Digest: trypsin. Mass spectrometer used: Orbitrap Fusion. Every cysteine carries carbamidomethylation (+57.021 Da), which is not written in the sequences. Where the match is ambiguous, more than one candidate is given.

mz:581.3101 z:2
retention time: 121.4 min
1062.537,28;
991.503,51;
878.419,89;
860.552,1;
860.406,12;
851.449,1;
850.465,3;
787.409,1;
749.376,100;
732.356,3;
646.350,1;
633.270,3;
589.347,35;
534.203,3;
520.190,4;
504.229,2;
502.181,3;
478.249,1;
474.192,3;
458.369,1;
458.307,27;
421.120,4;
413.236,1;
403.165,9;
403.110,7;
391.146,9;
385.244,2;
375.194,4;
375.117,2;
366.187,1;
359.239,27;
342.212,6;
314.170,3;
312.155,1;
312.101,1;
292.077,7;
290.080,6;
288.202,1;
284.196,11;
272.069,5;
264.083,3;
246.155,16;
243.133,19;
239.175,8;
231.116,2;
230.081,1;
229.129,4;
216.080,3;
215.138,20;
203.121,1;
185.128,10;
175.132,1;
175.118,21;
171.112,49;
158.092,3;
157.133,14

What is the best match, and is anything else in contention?
VALECMVLAR
Confidence: secure

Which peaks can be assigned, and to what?
int AL-CO 157.133
y1-NH3 158.092
b2 171.112
y1 175.118
int AL 185.128
int MV-CO 203.121
int LE-CO 215.138
y2-NH3 229.129
int MV 231.116
int LE 243.133
y2 246.155
int CM-CO 264.083
int EC-H2O 272.069
b3 284.196
int EC 290.080
int CM 292.077
int ALE 314.170
y3-NH3 342.212
y3 359.239
y6 2+ 375.194
a4 385.244
int CMV 391.146
int ECM-H2O 403.110
int LEC 403.165
b4 413.236
int ECM 421.120
y4 458.307
int CMVL 504.229
int ECMV 520.190
int LECM 534.203
y5 589.347
y6-NH3 732.356
y6 749.376
y7-H2O 860.406
y7 878.419
y8 991.503
y9 1062.537

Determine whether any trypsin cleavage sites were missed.
Missed sites: 0.

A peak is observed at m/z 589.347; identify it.
The ion y5 gives the peak at m/z 589.347; it corresponds to the last 5 residues (MVLAR), charge 1+.

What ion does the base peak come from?
At m/z 749.376 the ion is y6, which denotes the last 6 residues (CMVLAR), charge 1+.

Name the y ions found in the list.
y1, y2, y3, y4, y5, y6, y7, y8 and y9.